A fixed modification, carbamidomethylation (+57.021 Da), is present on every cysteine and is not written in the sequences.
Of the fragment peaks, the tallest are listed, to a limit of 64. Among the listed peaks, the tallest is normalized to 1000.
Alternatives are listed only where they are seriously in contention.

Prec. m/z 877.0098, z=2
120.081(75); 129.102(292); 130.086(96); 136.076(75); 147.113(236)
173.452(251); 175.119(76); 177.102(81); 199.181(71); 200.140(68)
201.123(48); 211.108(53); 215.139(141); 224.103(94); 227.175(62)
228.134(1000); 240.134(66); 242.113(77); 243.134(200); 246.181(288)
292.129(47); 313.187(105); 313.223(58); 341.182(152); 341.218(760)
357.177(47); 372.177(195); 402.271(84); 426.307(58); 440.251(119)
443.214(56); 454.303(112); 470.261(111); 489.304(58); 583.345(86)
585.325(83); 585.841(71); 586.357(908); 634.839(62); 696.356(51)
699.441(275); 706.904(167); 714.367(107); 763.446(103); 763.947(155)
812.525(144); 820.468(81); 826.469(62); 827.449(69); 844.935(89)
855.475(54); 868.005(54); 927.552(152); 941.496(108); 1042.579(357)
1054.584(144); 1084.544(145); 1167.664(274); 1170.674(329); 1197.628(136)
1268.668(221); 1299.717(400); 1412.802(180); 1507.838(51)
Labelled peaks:
- 147.113: y1
- 246.181: y2
- 402.271: y4
- 489.304: y5
- 586.357: y6
- 699.441: y7
- 812.525: y8
- 927.552: y9
- 1042.579: y10
- 1170.674: y11
- 585.841: y11++
- 1299.717: y12
- 1412.802: y13
- 706.904: y13++
- 763.446: y14++
- 820.468: y15++
- 228.134: b2
- 341.218: b3
- 454.303: b4
- 583.345: b5
- 826.469: b7
- 941.496: b8
- 1054.584: b9
- 1167.664: b10
- 1507.838: b14
- 129.102: y1-H2O
- 130.086: y1-NH3
- 211.108: b2-NH3
- 200.140: a2
- 313.223: a3
- 426.307: a4
- 868.005: precursor-H2O++
- 199.181: internal-II-CO
- 215.139: internal-IE-CO
- 224.103: internal-PSG-H2O
- 227.175: internal-II
- 242.113: internal-PSG
- 243.134: internal-IE
- 341.182: internal-PSGV
- 440.251: internal-PSGVV
- 470.261: internal-NIIE
- 763.947: y14++ M+1
Peptide: LNIIEKDDILPSGVVK, probability 99%
Mods: none | Molecular formula: C79H137N19O25 | Calculated monoisotopic mass: 1752.0033 Da | Precursor error: +1.0 ppm | Share of listed intensity explained: 79% | Bonds covered: 14 of 15 | From protein: DNA-directed RNA polymerase subunit beta (rpoB, A0AA86AJL6) | Position in protein: 1064-1079 | Residues the ladder does not order: G13-V14

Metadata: The study covers Sulfurospirillum multivorans and Sulfurospirillum cavolei NBRC 109482. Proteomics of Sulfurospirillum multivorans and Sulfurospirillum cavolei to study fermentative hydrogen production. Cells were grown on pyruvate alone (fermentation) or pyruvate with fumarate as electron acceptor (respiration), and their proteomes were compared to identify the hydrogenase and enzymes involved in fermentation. Cleavage enzyme: trypsin. How were the spectra acquired? On Orbitrap Fusion, using HCD.